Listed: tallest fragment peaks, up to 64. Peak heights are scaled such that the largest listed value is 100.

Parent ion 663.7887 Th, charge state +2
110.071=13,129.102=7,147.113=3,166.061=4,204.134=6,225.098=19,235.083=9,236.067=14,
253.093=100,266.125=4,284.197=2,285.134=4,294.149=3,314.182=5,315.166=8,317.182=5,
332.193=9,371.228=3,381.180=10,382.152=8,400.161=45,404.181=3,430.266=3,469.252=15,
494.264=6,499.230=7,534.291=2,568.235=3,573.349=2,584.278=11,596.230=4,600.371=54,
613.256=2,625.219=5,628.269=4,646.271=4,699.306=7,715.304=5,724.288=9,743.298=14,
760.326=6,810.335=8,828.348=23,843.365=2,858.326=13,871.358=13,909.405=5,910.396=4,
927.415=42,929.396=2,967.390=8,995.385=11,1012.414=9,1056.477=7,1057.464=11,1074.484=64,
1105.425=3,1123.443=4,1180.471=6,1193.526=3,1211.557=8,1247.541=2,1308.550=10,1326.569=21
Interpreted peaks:
| m/z | ion |
|---|---|
| 110.071 | imm(H) |
| 129.102 | y1-H2O |
| 147.113 | y1 |
| 204.134 | y2 |
| 225.098 | a2 |
| 235.083 | b2-H2O |
| 253.093 | b2 |
| 266.125 | int(HQ) |
| 285.134 | int(HF) |
| 314.182 | y3-H2O |
| 315.166 | y3-NH3 |
| 332.193 | y3 |
| 382.152 | b3-H2O |
| 400.161 | b3 |
| 469.252 | y4 |
| 499.230 | b4 |
| 584.278 | y5 |
| 628.269 | b5 |
| 699.306 | y6 |
| 715.304 | a6 |
| 743.298 | b6 |
| 810.335 | y7-H2O |
| 828.348 | y7 |
| 858.326 | b7 |
| 909.405 | y8-H2O |
| 910.396 | y8-NH3 |
| 927.415 | y8 |
| 967.390 | a8 |
| 995.385 | b8 |
| 1056.477 | y9-H2O |
| 1057.464 | y9-NH3 |
| 1074.484 | y9 |
| 1105.425 | b9-H2O |
| 1123.443 | b9 |
| 1180.471 | b10 |
| 1193.526 | y10-H2O |
| 1326.569 | precursor |
Putative peptide: DHFVEDDHQGK (99%)
Modified residues: none
Molecular formula: C56H79N17O21
Monoisotopic mass: 1325.5636 Da
Error: -0.6 ppm
Cleavages seen: 9 of 10
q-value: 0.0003
Order not shown by the fragments: D1-H2

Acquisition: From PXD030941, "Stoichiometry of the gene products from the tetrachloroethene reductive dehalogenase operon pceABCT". Proteins were proteolysed with trypsin. Mass spectrometer: Orbitrap Exploris 480.